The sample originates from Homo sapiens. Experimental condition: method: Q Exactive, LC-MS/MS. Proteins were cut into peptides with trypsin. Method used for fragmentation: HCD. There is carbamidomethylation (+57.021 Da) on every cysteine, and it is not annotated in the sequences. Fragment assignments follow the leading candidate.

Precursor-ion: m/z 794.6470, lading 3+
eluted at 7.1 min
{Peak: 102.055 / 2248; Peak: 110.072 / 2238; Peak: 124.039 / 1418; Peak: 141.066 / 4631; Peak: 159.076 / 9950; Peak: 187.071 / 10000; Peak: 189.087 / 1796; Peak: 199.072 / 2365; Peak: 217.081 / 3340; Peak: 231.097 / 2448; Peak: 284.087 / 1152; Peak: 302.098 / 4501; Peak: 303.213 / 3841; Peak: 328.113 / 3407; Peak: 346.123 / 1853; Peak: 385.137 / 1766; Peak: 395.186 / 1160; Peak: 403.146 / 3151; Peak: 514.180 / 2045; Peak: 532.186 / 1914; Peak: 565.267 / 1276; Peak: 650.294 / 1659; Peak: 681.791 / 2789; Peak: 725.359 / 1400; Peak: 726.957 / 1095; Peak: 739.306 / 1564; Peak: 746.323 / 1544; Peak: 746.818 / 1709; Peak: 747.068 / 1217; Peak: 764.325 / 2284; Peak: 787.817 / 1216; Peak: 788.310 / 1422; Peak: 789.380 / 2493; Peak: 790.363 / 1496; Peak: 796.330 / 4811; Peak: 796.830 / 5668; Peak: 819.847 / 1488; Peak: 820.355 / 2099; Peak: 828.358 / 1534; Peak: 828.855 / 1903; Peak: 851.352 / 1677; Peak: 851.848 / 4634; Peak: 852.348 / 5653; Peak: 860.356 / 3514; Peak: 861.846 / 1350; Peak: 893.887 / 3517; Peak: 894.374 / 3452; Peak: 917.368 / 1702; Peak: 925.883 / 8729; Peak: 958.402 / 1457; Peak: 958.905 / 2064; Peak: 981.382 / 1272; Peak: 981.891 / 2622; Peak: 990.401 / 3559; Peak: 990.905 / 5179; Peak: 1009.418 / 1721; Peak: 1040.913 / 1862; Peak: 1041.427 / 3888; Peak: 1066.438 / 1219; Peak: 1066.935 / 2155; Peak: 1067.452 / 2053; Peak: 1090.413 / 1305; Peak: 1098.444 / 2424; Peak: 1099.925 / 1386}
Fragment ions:
  102.055 E immonium
  110.072 H immonium
  159.076 a(2)
  187.071 b(2)
  189.087 int. DT-28
  199.072 int. DT-18
  217.081 int. DT
  231.097 int. TE
  284.087 b(3)-18
  302.098 b(3)
  303.213 y(2)
  328.113 int. EDT-18
  346.123 int. EDT
  385.137 b(4)-18
  395.186 y(6)^2
  403.146 b(4)
  514.180 b(5)-18
  532.186 b(5)
  565.267 y(4)
  681.791 y(11)^2
  739.306 y(12)^2
  787.817 y(13)-17^2
  796.330 y(13)^2
  796.830 y(13)^2 13C
  828.358 y(14)-64^2
  828.855 y(14)-64^2 13C
  851.352 y(14)-18^2
  851.848 y(14)-17^2
  852.348 y(14)-17^2 13C
  860.356 y(14)^2
  917.368 y(15)-17^2
  925.883 y(15)^2
  958.402 y(16)-64^2
  958.905 y(16)-64^2 13C
  981.382 y(16)-18^2
  981.891 y(16)-17^2
  990.401 y(16)^2
  990.905 y(16)^2 13C
  1040.913 y(17)^2
  1066.438 y(18)-64^2
  1066.935 y(18)-64^2 13C
  1098.444 y(18)^2
Best match: GEDTEMQNDSFHSDSHM[+15.9949]DRK, probability 0.99
Mods: oxidation on M17
Chemical formula: C93H140N30O40S2
Monoisotopic mass: 2380.9285 Da
Error: -3.9 ppm
Bond coverage: 11 of 19
Residues the ladder does not order: G1-E2, S10-D14, S15-H16, M17-D18, R19-K20